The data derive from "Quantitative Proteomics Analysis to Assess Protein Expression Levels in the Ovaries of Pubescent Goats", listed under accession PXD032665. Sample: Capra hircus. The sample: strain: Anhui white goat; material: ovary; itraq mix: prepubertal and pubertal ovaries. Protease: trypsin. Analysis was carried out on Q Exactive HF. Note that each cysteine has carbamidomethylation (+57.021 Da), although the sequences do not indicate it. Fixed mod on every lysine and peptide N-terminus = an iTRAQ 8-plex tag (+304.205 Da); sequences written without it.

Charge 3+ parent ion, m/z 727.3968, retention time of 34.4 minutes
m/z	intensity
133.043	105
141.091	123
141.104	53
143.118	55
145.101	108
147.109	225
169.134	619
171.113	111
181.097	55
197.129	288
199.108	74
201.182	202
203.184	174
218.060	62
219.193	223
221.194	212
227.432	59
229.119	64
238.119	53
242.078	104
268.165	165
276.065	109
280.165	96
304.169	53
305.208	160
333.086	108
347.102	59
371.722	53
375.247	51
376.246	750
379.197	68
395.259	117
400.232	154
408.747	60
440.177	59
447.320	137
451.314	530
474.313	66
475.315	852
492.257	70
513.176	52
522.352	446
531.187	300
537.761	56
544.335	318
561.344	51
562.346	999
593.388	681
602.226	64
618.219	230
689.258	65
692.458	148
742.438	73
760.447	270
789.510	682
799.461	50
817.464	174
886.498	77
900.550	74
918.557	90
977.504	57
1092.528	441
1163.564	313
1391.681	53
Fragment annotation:
451.314	y1
522.352	y2
593.388	y3
692.458	y4
789.510	y5
395.259	y5++
918.557	y6
376.246	b1
475.315	b2
562.346	b3
760.447	b5
817.464	b6
977.504	b7
1092.528	b8
1163.564	b9
1391.681	b11
900.550	y6-H2O
544.335	b3-H2O
742.438	b5-H2O
799.461	b6-H2O
447.320	a2
143.118	internal AV-CO
169.134	internal PV-CO
171.113	internal AV
181.097	internal PT-H2O
197.129	internal PV
199.108	internal PT
218.060	internal GC
229.119	internal VE
268.165	internal PVA
276.065	internal CD
333.086	internal GCD
347.102	internal CDA
531.187	internal PTGCD
133.043	imm. C(cam)
Proposed peptide: AVSPTGCDAVEPVAAK
Posterior probability: 99%
Molecular formula: C80[13C]14H158N24[15N]2O30S | Explained intensity: 76% | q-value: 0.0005